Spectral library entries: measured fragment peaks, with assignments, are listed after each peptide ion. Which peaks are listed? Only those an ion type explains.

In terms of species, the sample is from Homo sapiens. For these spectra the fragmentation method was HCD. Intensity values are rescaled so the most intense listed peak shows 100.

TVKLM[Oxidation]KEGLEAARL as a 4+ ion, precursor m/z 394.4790
picco 102.055: 29.4 (imm E) | picco 132.102: 7.6 (y1) | picco 173.128: 70.7 (a2) | picco 183.113: 3.7 (b2-H2O)
picco 201.123: 11.8 (b2) | picco 215.642: 7.4 (y4(2+)) | picco 228.172: 3.7 (internal VK) | picco 261.128: 3.4 (internal LM[Oxidation])
picco 271.175: 4.2 (y2-NH3) | picco 288.203: 10.9 (y2) | picco 359.240: 51.2 (y3) | picco 389.220: 4.4 (internal KLM[Oxidation])
picco 430.277: 100.0 (y4) | picco 452.255: 3.5 (b8(2+)) | picco 458.931: 25.2 (y12(3+)) | picco 491.953: 12.9 (y13(3+))
picco 493.786: 7.3 (y9(2+)) | picco 508.794: 5.1 (b9(2+)) | picco 535.305: 4.1 (y10-CH4SO(2+)) | picco 541.309: 24.8 (y5-H2O)
picco 559.319: 45.2 (y5) | picco 567.299: 8.0 (y10(2+)) | picco 591.846: 8.6 (y11-CH4SO(2+)) | picco 614.836: 3.6 (y11-H2O(2+))
picco 615.335: 5.1 (y11-NH3(2+)) | picco 623.844: 11.0 (y11(2+)) | picco 687.893: 9.2 (y12(2+)) | picco 858.462: 9.7 (y8)
picco 986.562: 7.6 (y9)
Estimated probability: 99%

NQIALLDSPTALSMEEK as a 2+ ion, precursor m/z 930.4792
picco 129.103: 4.9 (y1-H2O) | picco 147.113: 3.3 (y1) | picco 185.129: 5.3 (internal IA) | picco 201.124: 3.0 (internal LS)
picco 215.115: 3.0 (a2) | picco 226.083: 25.6 (b2-NH3) | picco 229.118: 6.0 (internal LD) | picco 242.151: 3.2 (internal QI)
picco 243.110: 100.0 (b2) | picco 258.146: 3.9 (y2-H2O) | picco 276.156: 4.3 (y2) | picco 298.213: 6.5 (internal IAL)
picco 328.199: 3.2 (a3) | picco 338.181: 4.2 (b3-H2O) | picco 339.167: 13.2 (b3-NH3) | picco 356.194: 65.7 (b3)
picco 387.190: 5.6 (y3-H2O) | picco 410.204: 18.6 (b4-NH3) | picco 427.231: 47.5 (b4) | picco 470.263: 3.4 (internal PTALS)
picco 512.320: 5.3 (a5) | picco 523.289: 13.4 (b5-NH3) | picco 536.242: 8.4 (y4) | picco 540.315: 21.2 (b5)
picco 623.272: 26.3 (y5) | picco 636.375: 4.9 (b6-NH3) | picco 653.401: 5.2 (b6) | picco 736.357: 10.5 (y6)
picco 807.395: 6.3 (y7) | picco 1005.494: 30.7 (y9) | picco 1092.530: 37.0 (y10) | picco 1207.556: 47.0 (y11)
picco 1320.638: 34.4 (y12) | picco 1433.725: 20.5 (y13) | picco 1504.760: 23.8 (y14) | picco 1617.849: 7.1 (y15)
Estimated probability: 99%

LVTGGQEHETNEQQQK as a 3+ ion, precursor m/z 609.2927
picco 129.103: 10.1 (y1-H2O) | picco 130.086: 2.9 (y1-NH3) | picco 147.113: 7.8 (y1) | picco 185.165: 68.8 (a2)
picco 213.160: 22.3 (b2) | picco 275.172: 5.9 (y2) | picco 473.199: 3.4 (internal TNEQ) | picco 531.289: 4.1 (y4)
picco 603.292: 7.1 (p-H2O(3+)) | picco 660.337: 4.8 (y5) | picco 668.328: 6.9 (b7-NH3) | picco 728.326: 8.8 (y12(2+))
picco 747.835: 3.9 (y13-H2O(2+)) | picco 756.839: 14.6 (y13(2+)) | picco 798.357: 5.0 (y14-H2O(2+)) | picco 798.854: 11.4 (y14-NH3(2+))
picco 807.362: 100.0 (y14(2+)) | picco 847.895: 3.4 (y15-H2O(2+)) | picco 856.899: 13.6 (y15(2+)) | picco 875.422: 4.7 (y7)
picco 1004.467: 4.0 (y8) | picco 1141.518: 5.4 (y9)
Estimated probability: 99%

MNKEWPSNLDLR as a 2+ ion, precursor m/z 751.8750
picco 175.119: 5.2 (y1) | picco 229.064: 3.4 (b2-NH3) | picco 240.135: 3.4 (internal KE-H2O) | picco 243.145: 7.6 (internal NK)
picco 246.091: 9.3 (b2) | picco 258.145: 1.5 (internal KE) | picco 288.203: 39.4 (y2) | picco 316.130: 1.6 (internal EW)
picco 356.176: 3.2 (b3-H2O) | picco 357.159: 6.9 (b3-NH3) | picco 372.189: 2.4 (internal NKE) | picco 374.186: 11.5 (b3)
picco 403.230: 2.3 (y3) | picco 444.223: 3.6 (internal KEW) | picco 485.218: 11.0 (b4-H2O) | picco 486.197: 4.2 (b4-NH3)
picco 500.764: 2.7 (y8(2+)) | picco 503.228: 36.4 (b4) | picco 527.246: 1.7 (internal PSNLD) | picco 558.266: 3.6 (internal NKEW)
picco 629.332: 15.1 (y10(2+)) | picco 630.358: 2.1 (y5) | picco 661.313: 7.5 (a5) | picco 671.297: 3.1 (b5-H2O)
picco 672.280: 4.9 (b5-NH3) | picco 686.354: 3.6 (y11(2+)) | picco 686.855: 4.6 (y11(2+) 13C) | picco 689.308: 21.6 (b5)
picco 717.388: 3.5 (y6) | picco 742.871: 1.8 (p-H2O(2+)) | picco 743.365: 7.7 (p-NH3(2+)) | picco 797.419: 2.2 (y7-NH3)
picco 814.441: 100.0 (y7) | picco 1000.521: 44.5 (y8) | picco 1111.558: 1.7 (y9-H2O) | picco 1129.563: 25.1 (y9)
picco 1215.546: 7.0 (b10) | picco 1257.656: 4.9 (y10)
Estimated probability: 99%

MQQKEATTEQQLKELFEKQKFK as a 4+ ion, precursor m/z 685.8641
picco 101.071: 20.7 (imm Q) | picco 102.055: 20.7 (imm E) | picco 104.053: 94.0 (imm M) | picco 120.081: 26.3 (imm F)
picco 129.102: 100.0 (y1-H2O) | picco 130.086: 14.6 (y1-NH3) | picco 147.113: 21.4 (y1) | picco 243.081: 19.8 (b2-NH3)
picco 260.106: 59.8 (b2) | picco 294.182: 28.2 (y2) | picco 388.166: 19.9 (b3) | picco 550.338: 16.0 (y4)
picco 662.881: 22.4 (y10(2+)) | picco 678.430: 18.1 (y5) | picco 681.358: 14.5 (p-H2O(4+)) | picco 681.610: 47.6 (p-NH3(4+))
picco 681.859: 54.6 (p-NH3(4+) 13C) | picco 719.427: 38.6 (y11(2+)) | picco 774.944: 31.7 (y12-NH3(2+)) | picco 783.456: 29.6 (y12(2+))
picco 785.100: 21.9 (y19(3+)) | picco 807.475: 25.1 (y6) | picco 837.406: 13.9 (b14(2+)) | picco 837.905: 16.2 (b14(2+) 13C)
picco 838.977: 38.2 (y13-NH3(2+)) | picco 847.480: 33.7 (y13(2+)) | picco 893.967: 13.3 (b15(2+)) | picco 903.495: 14.5 (y14-NH3(2+))
picco 912.015: 21.3 (y14(2+)) | picco 954.537: 27.4 (y7) | picco 962.533: 26.9 (y15(2+)) | picco 1013.059: 20.1 (y16(2+))
picco 1113.085: 16.5 (y18(2+)) | picco 1113.586: 29.7 (y18(2+) 13C) | picco 1196.649: 14.1 (y9)
Estimated probability: 99%